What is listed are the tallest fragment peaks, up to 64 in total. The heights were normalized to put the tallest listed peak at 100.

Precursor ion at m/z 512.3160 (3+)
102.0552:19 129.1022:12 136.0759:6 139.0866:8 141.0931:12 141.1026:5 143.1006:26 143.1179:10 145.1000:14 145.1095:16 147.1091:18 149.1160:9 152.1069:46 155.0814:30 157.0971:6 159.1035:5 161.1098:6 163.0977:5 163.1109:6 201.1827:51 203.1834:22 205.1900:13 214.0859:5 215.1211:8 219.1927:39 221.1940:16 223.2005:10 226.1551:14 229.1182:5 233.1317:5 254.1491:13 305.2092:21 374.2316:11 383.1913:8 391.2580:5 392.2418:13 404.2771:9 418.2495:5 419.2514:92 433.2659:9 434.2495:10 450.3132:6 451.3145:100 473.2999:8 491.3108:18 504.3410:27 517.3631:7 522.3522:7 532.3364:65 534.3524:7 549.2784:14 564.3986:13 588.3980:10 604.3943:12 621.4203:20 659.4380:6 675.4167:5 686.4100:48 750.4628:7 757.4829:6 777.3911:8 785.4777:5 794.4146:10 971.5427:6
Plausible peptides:
1. [iTRAQ8plex]-NLPGVEGLK[iTRAQ8plex] 99%
Mods: an iTRAQ 8-plex tag on the N-terminus and an iTRAQ 8-plex tag on K9
Molecular formula: C55[13C]14H119N17[15N]2O19
Calculated mass: 1533.9340 Da
Bonds covered: 7 of 8
Protein match: Phosphate-binding protein (pstS, B0JWI0)
Residues: 135-143
Organism: Microcystis aeruginosa
Cleavage: one end was not made by the enzyme
Order not shown by the fragments: P3-G4
Assigned peaks:
- y1, 451.31
- y2, 564.40
- y3, 621.42
- y4, 750.46
- b1, 419.25
- b2, 532.34
- b4, 686.41
- b5, 785.48
- b7, 971.54
- y3-NH3, 604.39
- a1, 391.26
- a2, 504.34
- a5, 757.48
- int(PGV), 254.15
- int(PGVE), 383.19
- imm(E), 102.06
- cleaved tag, 305.21

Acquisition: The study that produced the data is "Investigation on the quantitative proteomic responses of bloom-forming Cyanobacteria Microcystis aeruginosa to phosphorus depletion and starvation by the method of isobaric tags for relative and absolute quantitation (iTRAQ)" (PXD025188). The biological source of the sample is Microcystis aeruginosa. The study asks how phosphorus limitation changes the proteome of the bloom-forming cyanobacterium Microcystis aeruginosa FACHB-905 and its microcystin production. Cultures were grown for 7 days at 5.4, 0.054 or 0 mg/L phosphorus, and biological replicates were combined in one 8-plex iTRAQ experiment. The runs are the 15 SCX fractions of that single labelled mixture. The sample: strain: FACHB-905; material: cells; medium: BG-11 with varied phosphorus; time: 7 days; mixed conditions: phosphorus 5.4 mg/L (2 replicates), 0.054 mg/L (3 replicates), 0 mg/L (3 replicates); fraction: SCX fraction 7. Proteins were cut into peptides with trypsin. The measurements used Q Exactive HF as the mass spectrometer and HCD for fragmentation.